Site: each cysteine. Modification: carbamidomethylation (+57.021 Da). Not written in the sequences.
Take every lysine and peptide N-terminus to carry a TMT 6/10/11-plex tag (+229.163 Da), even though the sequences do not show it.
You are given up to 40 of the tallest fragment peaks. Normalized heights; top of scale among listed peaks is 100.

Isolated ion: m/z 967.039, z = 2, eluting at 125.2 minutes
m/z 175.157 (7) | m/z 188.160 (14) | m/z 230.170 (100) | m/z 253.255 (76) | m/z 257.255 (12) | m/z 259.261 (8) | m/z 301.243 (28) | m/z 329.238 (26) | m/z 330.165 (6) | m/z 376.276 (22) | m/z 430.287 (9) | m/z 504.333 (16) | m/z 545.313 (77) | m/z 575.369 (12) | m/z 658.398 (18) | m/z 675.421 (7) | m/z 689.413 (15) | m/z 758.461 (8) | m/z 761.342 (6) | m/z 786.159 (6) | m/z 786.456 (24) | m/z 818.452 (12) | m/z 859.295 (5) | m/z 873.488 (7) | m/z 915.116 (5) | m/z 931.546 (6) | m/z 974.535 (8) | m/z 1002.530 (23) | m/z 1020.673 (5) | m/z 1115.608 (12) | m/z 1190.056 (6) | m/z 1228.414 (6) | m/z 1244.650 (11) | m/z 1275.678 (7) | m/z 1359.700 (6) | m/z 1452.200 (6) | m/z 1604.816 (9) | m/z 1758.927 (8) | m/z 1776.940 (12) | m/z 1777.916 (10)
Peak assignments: 230.170 [cleaved tag]; 301.243 [a1]; 329.238 [b1]; 330.165 [internal TDL]; 376.276 [y1]; 430.287 [b2]; 504.333 [y2]; 545.313 [b3]; 575.369 [y3]; 658.398 [b4]; 689.413 [y4]; 758.461 [a5]; 786.456 [b5]; 818.452 [y5]; 873.488 [b6]; 931.546 [y6]; 974.535 [a7]; 1002.530 [b7]; 1115.608 [b8]; 1244.650 [b9]; 1275.678 [y9]; 1604.816 [y12]
First choice: VTDLQSELENAQK (confidence 0.99)
PTMs: only the fixed ones
Formula: C77[13C]8H143N19[15N]2O29
Cleavages seen: 12 of 12
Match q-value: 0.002
Measured neutral mass: 1932.063 Da

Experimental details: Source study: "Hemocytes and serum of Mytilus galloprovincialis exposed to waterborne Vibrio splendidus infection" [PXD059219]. Sample organism: Mytilus galloprovincialis. The digesting enzyme was trypsin. Source instrument: LTQ Orbitrap Elite.